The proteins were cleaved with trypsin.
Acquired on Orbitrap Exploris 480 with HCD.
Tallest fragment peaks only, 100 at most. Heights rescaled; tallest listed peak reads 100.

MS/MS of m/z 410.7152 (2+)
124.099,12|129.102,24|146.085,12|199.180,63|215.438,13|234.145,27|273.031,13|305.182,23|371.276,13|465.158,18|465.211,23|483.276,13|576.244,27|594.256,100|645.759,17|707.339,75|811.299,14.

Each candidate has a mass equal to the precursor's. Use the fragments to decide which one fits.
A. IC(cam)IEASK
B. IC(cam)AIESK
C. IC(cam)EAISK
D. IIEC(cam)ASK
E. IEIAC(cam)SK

Selected: D, IIEC(cam)ASK. The b and y ion matches total 3 for A, 2 for B, 2 for C, 5 for D and 3 for E.

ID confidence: high
Assigned peaks:
y1-H2O: 129.102
a2: 199.180
y2: 234.145
y3: 305.182
y4: 465.211
y5-H2O: 576.244
y5: 594.256
y6: 707.339